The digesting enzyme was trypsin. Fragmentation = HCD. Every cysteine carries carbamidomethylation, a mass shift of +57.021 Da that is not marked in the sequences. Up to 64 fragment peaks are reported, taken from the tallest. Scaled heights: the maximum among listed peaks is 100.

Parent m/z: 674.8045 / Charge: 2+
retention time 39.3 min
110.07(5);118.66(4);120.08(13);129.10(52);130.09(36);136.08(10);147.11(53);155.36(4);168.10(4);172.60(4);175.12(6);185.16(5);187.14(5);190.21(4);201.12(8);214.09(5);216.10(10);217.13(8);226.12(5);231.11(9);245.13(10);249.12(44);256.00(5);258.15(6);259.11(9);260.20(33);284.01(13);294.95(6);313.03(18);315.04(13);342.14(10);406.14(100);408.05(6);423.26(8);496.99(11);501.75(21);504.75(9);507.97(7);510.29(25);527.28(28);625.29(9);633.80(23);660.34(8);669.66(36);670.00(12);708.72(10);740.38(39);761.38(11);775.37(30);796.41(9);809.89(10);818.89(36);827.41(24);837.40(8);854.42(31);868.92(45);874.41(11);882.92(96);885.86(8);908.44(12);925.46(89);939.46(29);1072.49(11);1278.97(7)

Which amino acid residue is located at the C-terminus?
K, that is, lysine.

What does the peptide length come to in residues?
11 residues in total.

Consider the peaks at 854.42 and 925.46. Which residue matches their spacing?
The observed gap, 71.04, agrees with the residue mass of alanine (A), 71.04.

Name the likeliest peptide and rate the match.
EFM[Oxidation]ANTESYLK
Reliability: 0.90

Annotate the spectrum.
imm(F) 120.08
y1-H2O 129.10
y1-NH3 130.09
imm(Y) 136.08
y1 147.11
internal-NT 216.10
a2 249.12
b2-H2O 259.11
y2 260.20
b3-H2O 406.14
y3 423.26
y4 510.29
y6 740.38
y7-NH3 837.40
y7 854.42
y8-NH3 908.44
y8 925.46
y9 1072.49